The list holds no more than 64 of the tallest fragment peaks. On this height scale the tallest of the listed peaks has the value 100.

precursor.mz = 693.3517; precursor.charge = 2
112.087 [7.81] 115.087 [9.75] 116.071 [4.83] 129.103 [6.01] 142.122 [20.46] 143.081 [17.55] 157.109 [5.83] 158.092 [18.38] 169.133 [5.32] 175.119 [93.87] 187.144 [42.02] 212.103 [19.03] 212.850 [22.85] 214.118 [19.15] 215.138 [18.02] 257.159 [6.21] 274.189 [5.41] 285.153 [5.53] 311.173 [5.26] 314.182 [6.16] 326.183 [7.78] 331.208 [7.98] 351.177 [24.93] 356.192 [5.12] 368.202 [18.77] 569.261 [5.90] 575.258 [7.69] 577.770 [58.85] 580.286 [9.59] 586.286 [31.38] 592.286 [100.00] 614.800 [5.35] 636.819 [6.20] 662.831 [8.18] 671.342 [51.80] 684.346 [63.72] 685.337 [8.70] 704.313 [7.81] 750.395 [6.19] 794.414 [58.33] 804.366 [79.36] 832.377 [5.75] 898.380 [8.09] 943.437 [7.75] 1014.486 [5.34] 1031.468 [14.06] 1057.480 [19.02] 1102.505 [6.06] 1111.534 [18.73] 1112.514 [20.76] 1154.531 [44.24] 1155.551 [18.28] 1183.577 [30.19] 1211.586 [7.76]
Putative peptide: LTPNRPDC[Carbamidomethyl]TGVR
Est. probability: 0.99
Modifications: carbamidomethylation on C8
Formula: C56H96N20O19S
Monoisotopic mass: 1384.6881 Da
Share of listed intensity explained: 68%
Bonds covered: 6 of 11
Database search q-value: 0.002
Order not shown by the fragments: L1-T2, P3-R5, P6-D7, C8-T9
What each peak is: 175.119 y1 | 274.189 y2 | 331.208 y3 | 592.286 y5 | 804.366 y7 | 586.286 y10++ | 215.138 b2 | 794.414 b7 | 1112.514 b10 | 1211.586 b11 | 157.109 y1-H2O | 158.092 y1-NH3 | 257.159 y2-NH3 | 314.182 y3-NH3 | 575.258 y5-NH3 | 943.437 y8-NH3 | 1057.480 y9-NH3 | 1154.531 y10-NH3 | 577.770 y10-NH3++ | 187.144 a2 | 684.346 p-H2O++ | 212.103 PN internal | 368.202 PNR internal | 580.286 PNRPD internal | 112.087 imm(R-NH3)

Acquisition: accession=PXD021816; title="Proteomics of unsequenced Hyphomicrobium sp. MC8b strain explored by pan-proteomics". The biological source of the sample is Hyphomicrobium sp. MC8b. The sample: strain: MC8b; material: cells; medium: mineral minimal medium; time: exponential phase; genome: PRJEB40967. Proteolysis was carried out with trypsin. Spectrometer: Q Exactive HF.